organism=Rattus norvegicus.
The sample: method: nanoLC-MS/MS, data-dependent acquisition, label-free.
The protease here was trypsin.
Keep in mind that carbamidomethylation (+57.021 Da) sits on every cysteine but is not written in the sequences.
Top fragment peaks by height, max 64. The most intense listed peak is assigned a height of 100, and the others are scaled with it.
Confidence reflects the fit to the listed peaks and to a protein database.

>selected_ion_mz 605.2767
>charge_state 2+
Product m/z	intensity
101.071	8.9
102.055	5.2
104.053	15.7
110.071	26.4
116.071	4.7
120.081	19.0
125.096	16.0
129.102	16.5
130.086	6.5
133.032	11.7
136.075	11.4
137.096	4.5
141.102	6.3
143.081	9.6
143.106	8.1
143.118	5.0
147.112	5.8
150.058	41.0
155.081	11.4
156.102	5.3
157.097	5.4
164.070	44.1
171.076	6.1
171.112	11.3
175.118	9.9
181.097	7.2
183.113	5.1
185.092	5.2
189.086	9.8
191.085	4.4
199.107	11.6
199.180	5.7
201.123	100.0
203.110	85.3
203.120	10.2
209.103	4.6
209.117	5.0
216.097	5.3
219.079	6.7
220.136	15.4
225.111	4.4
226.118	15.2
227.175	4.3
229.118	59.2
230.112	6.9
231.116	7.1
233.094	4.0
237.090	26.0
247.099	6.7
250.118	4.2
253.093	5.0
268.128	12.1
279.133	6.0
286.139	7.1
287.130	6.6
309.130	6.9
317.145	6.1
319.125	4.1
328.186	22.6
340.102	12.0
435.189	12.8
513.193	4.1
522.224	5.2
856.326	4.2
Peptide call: DIVMTQSPTSM (firm)
Mods: none
Calculated mass: 1208.5417 Da
Mass error: -2.4 ppm
Share of listed intensity explained: 38%
Bonds covered: 6 of 10
Peptide ends: one end was not made by the enzyme
Order taken from the database: D1-I2, M4-Q6, P8-T9
What each peak is: y1 +M = 150.058 | y2 +S = 237.090 | y4 +PT = 435.189 | y5 +S = 522.224 | b2 +DI = 229.118 | b3 +V = 328.186 | y2-H2O = 219.079 | a2 = 201.123 | internal SPT-H2O = 268.128 | internal SPT = 286.139 | internal TQS = 317.145 | imm Q = 101.071 | imm M = 104.053